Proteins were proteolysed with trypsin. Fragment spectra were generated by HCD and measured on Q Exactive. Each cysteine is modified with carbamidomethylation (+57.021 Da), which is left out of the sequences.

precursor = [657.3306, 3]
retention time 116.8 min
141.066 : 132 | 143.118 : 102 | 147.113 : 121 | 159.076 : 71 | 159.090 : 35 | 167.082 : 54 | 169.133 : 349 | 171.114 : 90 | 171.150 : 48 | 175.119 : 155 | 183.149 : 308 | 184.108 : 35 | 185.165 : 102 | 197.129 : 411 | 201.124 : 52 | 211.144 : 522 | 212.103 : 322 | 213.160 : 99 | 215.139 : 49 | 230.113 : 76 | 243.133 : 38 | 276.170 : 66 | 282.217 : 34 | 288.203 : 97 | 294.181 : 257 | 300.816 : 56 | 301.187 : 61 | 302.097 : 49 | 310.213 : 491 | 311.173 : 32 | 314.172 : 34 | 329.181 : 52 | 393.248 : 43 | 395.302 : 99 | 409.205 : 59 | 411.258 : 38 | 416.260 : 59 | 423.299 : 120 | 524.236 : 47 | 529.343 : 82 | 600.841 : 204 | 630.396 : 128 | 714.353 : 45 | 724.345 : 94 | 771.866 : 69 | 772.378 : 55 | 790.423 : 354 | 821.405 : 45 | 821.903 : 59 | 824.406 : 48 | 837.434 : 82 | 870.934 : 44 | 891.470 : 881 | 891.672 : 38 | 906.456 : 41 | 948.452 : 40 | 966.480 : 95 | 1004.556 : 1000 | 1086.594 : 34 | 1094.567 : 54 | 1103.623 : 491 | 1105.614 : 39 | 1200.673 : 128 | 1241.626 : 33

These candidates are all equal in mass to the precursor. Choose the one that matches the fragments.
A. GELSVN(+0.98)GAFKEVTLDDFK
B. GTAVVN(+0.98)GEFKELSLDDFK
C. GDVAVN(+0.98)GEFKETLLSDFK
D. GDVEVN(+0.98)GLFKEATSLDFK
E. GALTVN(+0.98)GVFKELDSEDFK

Best fit: B
Number of matched b and y ions: 8 for A, 17 for B, 3 for C, 3 for D and 3 for E.

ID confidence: 99%
Peak identities:
- b2-H2O, 141.07
- y1, 147.11
- b2, 159.08
- b3-H2O, 212.10
- b3, 230.11
- y2-H2O, 276.17
- y2, 294.18
- a4, 301.19
- int(N(+0.98)GE), 302.10
- b4-H2O, 311.17
- int(VVN(+0.98)), 314.17
- b4, 329.18
- y3, 409.21
- y4, 524.24
- y12++, 714.35
- y6, 724.35
- y13++, 771.87
- b15-H2O++, 772.38
- y14++, 821.41
- y14++ isotope, 821.90
- y7, 837.43
- y15++, 870.93
- y16++, 906.46
- y8-H2O, 948.45
- y8, 966.48
- y9, 1094.57
- y10, 1241.63